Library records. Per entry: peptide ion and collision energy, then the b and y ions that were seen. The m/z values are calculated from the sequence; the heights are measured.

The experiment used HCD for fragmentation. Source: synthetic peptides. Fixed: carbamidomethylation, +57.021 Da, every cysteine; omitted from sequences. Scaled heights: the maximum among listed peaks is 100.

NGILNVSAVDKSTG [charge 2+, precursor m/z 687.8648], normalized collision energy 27
172.072(39%) b2
177.087(8%) y2
264.119(3%) y3
285.156(100%) b3
392.214(10%) y4
398.240(13%) b4
507.241(20%) y5
512.283(7%) b5
599.825(3%) b12++
606.309(14%) y6
611.351(33%) b6
677.346(13%) y7
764.378(56%) y8
863.447(15%) y9
868.489(2%) b9
977.490(32%) y10
1090.574(42%) y11
1198.643(2%) b12

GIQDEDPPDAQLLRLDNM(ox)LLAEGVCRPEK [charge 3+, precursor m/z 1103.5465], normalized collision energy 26
171.113(24%) b2
299.171(39%) b3
373.208(7%) y3
414.198(21%) b4
543.241(22%) b5
658.268(54%) b6
689.340(8%) y5
755.321(5%) b7
766.882(8%) y13++
845.430(25%) y7
958.988(8%) y16++
974.472(17%) y8
1015.530(8%) y17++
1045.510(23%) y9
1072.072(10%) y18++
1076.023(8%) b19++
1132.565(7%) b20++
1136.101(5%) y19++
1158.594(12%) y10
1171.620(21%) y20++
1277.659(13%) y22++
1326.186(100%) y23++
1383.699(7%) y24++
1505.734(12%) y26++
1532.756(9%) y13

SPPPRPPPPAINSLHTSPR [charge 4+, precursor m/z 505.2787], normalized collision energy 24
175.119(1%) y1
185.092(11%) b2
268.153(1%) b5++
272.172(1%) y2
282.145(1%) b3
299.159(1%) y5++
316.679(1%) b6++
355.701(1%) y6++
359.204(1%) y3
365.206(2%) b7++
398.219(1%) y11+++
399.217(1%) y7++
413.732(1%) b8++
430.570(1%) y12+++
456.238(1%) y8++
460.251(2%) y4
495.272(1%) y14+++
497.777(1%) b10++
512.780(1%) y9++
535.299(1%) b5
547.306(1%) y15+++
548.299(1%) y10++
554.319(1%) b11++
579.657(10%) y16+++
596.825(5%) y11++
597.310(4%) y5
611.341(1%) b12++
612.008(100%) y17+++
632.352(1%) b6
644.359(1%) y18+++
645.352(2%) y12++
654.857(1%) b13++
693.878(1%) y13++
710.394(1%) y6
711.399(1%) b14++
742.404(1%) y14++
797.426(1%) y7
868.981(1%) y16++
911.469(1%) y8
1024.553(1%) y9
1192.643(1%) y11

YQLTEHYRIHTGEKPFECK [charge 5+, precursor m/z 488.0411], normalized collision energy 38
147.113(34%) y1
292.129(23%) b2
292.131(23%) y4++
307.143(100%) y2
313.153(2%) y7+++
340.657(51%) y5++
404.705(8%) y6++
405.213(6%) b3
436.186(23%) y3
469.226(10%) y7++
497.737(15%) y8++
548.261(11%) y9++
555.612(7%) y13+++
583.254(50%) y4
601.298(14%) y14+++
635.304(3%) b5
644.312(6%) y15+++
677.995(6%) y16+++
680.307(74%) y5
808.402(6%) y6
832.914(7%) y13++
901.444(5%) y14++
994.466(8%) y8
1095.514(6%) y9

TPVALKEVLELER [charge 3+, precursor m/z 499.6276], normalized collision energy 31
175.119(19%) y1
199.108(37%) b2
298.176(17%) b3
304.162(13%) y2
330.190(9%) y5++
369.213(13%) b4
370.221(9%) b7++
417.246(39%) y3
419.755(6%) b8++
476.297(5%) b9++
482.297(5%) b5
508.293(32%) y8++
546.288(81%) y4
564.835(27%) y9++
600.353(90%) y10++
610.392(6%) b6
649.888(100%) y11++
659.372(71%) y5
698.414(38%) y12++
739.435(12%) b7
758.441(29%) y6
838.503(12%) b8
887.483(38%) y7
1015.578(14%) y8

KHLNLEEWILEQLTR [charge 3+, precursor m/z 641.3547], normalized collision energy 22
175.119(9%) y1
259.158(2%) y4++
266.161(1%) b2
276.167(24%) y2
323.680(4%) y5++
368.211(2%) b6++
379.245(2%) b3
380.222(25%) y6++
389.251(13%) y3
432.732(7%) b7++
436.764(12%) y7++
517.309(28%) y4
525.772(49%) b8++
529.803(9%) y8++
582.314(100%) b9++
594.325(2%) y9++
606.372(2%) b5
638.856(61%) b10++
646.352(70%) y5
658.846(1%) y10++
703.377(27%) b11++
735.415(5%) b6
759.436(99%) y6
767.407(18%) b12++
772.409(1%) y12++
823.949(23%) b13++
828.951(1%) y13++
864.457(12%) b7
872.520(19%) y7
874.473(10%) b14++
897.481(1%) y14++
1050.537(24%) b8
1058.599(4%) y8
1163.621(17%) b9
1187.642(1%) y9
1276.705(3%) b10
1405.747(1%) b11

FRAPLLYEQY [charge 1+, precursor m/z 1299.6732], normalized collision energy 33
182.081(3%) y1
304.177(51%) b2
310.140(16%) y2
375.214(45%) b3
439.182(5%) y3
472.267(2%) b4
585.351(18%) b5
602.246(8%) y4
698.435(18%) b6
715.330(7%) y5
861.498(16%) b7
925.467(40%) y7
990.541(100%) b8
996.504(21%) y8
1118.599(36%) b9
1152.605(10%) y9